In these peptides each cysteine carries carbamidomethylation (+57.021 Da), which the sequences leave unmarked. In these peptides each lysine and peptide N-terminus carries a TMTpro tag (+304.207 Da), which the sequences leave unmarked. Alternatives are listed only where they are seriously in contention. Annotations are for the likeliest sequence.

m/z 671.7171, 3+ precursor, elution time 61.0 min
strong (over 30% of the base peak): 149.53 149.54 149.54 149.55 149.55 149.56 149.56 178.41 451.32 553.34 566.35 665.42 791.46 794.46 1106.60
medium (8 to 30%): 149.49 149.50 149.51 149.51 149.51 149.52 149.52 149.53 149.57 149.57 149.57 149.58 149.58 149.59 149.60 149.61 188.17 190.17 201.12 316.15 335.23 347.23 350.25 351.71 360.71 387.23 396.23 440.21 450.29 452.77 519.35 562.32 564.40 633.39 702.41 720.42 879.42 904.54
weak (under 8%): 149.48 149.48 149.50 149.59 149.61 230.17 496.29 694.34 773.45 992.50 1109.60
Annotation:
y1 451.32
y2 566.35
y3 665.42
y4 794.46
y7 1109.60
b2 519.35
b3 633.39
b4 720.42
b5 791.46
b6 904.54
b8 1106.60
b4-H2O 702.41
b5-H2O 773.45
internal ISD 316.15
Peptide candidates:
* TLNSAISDIEVDK - 99%
PTMs: only the fixed ones
Elemental formula: C75[13C]14H151N17[15N]4O30
Monoisotopic mass: 2012.1287 Da
Precursor mass error: +0.4 ppm
Share of listed intensity explained: 29%
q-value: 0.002
Taxon: Homo sapiens
Measured neutral mass: 2012.129 Da
Termini: one end was not made by the enzyme
Order not shown by the fragments: T1-L2, S7-D8

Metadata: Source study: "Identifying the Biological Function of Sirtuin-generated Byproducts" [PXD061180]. Material from Homo sapiens was analysed. The sample: strain: HCT116; material: cell lysate; extract: soluble fraction after 48-58 °C heat gradient; multiplexed treatments: water control, O-acetyl-ADP-ribose, ADP-ribose, nicotinamide, NAD, AMP (1 mM each). Cleaved with trypsin. Recorded with HCD fragmentation (instrument: Orbitrap Fusion Lumos).